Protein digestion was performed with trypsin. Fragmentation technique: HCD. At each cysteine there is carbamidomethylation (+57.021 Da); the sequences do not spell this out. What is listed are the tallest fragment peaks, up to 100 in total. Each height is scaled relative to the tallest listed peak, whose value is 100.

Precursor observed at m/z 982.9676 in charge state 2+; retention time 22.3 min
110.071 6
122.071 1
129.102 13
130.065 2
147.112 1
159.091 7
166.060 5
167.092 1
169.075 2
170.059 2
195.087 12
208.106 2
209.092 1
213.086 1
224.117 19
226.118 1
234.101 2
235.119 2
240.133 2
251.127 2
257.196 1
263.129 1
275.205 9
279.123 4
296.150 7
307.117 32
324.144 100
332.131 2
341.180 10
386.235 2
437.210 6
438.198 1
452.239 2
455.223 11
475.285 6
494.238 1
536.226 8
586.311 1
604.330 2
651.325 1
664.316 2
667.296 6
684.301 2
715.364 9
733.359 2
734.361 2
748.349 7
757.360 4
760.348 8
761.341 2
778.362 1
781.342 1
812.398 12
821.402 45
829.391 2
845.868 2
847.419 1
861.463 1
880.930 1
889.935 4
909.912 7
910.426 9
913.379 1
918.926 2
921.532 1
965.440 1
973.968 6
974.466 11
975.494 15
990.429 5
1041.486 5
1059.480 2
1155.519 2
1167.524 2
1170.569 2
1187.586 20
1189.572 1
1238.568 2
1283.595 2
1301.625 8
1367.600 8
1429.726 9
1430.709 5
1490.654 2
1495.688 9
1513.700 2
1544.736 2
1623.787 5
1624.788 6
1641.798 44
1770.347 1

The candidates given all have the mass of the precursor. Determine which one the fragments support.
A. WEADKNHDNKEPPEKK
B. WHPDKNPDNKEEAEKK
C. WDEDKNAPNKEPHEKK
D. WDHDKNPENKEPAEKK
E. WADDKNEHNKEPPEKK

Choice B, WHPDKNPDNKEEAEKK.

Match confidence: 99%
Fragment ions: [(110.071, "immonium H"), (129.102, "y1-18"), (147.112, "y1"), (159.091, "immonium W"), (213.086, "int. PD"), (235.119, "int. HP"), (257.196, "y2-18"), (275.205, "y2"), (296.150, "a2"), (324.144, "b2"), (341.180, "int. PDK"), (386.235, "y3-18"), (455.223, "int. PDKN"), (475.285, "y4"), (536.226, "b4"), (586.311, "y5-18"), (604.330, "y5"), (651.325, "y11^2+"), (664.316, "b5"), (667.296, "int. PDKNPD"), (715.364, "y12^2+"), (733.359, "y6"), (760.348, "b6-18"), (761.341, "b6-17"), (778.362, "b6"), (781.342, "b13^2+"), (812.398, "y14-18^2+"), (821.402, "y14^2+"), (845.868, "b14^2+"), (861.463, "y7"), (880.930, "y15-18^2+"), (889.935, "y15^2+"), (909.912, "b15^2+"), (973.968, "prec-18^2+"), (974.466, "prec-17^2+"), (975.494, "y8"), (990.429, "b8"), (1170.569, "y10-17"), (1187.586, "y10"), (1283.595, "y11-18"), (1301.625, "y11"), (1429.726, "y12"), (1490.654, "b12"), (1544.736, "y13"), (1623.787, "y14-18"), (1624.788, "y14-17"), (1641.798, "y14")]